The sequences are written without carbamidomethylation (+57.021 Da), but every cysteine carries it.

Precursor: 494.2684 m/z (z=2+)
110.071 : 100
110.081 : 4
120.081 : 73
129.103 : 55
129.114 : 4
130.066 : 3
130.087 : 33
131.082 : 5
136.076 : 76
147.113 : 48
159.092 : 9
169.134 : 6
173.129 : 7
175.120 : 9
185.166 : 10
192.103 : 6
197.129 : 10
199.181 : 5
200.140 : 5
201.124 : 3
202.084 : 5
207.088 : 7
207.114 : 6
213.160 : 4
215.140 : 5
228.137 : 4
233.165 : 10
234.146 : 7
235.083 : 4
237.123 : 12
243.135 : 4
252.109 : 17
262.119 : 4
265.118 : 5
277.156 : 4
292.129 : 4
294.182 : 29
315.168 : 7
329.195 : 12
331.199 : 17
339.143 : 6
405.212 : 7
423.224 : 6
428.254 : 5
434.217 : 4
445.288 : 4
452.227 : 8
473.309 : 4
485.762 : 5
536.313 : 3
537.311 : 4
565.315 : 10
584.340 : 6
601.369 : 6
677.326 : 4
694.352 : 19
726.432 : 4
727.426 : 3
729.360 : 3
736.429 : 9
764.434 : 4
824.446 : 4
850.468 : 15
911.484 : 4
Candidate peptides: {"HNSLLEFK": "near certain, 99%"}
Molecular formula: C45H70N12O13 | Calculated mass: 986.5185 Da | Precursor mass error: +3.8 ppm | Bonds covered: 7 of 7 | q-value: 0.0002 | Neutral mass: 986.522 Da | Order taken from the database: none
Fragment ions:
Imm-H	110.071
Imm-F	120.081
y1-H2O	129.103
y1-NH3	130.087
y1	147.113
int. SL-CO	173.129
int. SL	201.124
int. NS	202.084
int. LE-CO	215.140
b2-NH3	235.083
int. LE	243.135
b2	252.109
y2-NH3	277.156
y2	294.182
int. NSL	315.168
b3	339.143
y3-H2O	405.212
y3	423.224
int. NSLL	428.254
b4-H2O	434.217
b4	452.227
parent-NH3 2+	485.762
y4	536.313
b5	565.315
b6-NH3	677.326
b6	694.352
y6	736.429
y7	850.468

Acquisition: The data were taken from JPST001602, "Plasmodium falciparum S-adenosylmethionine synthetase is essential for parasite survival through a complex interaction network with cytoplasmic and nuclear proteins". Experimental condition: organism: Plasmodium falciparum; strain: NF54; extract: streptavidin pull-down of biotinylated proteins; method: nanoLC-MS/MS Orbitrap Exploris 480 DDA positive mode. Protease: trypsin. Fragmentation by HCD.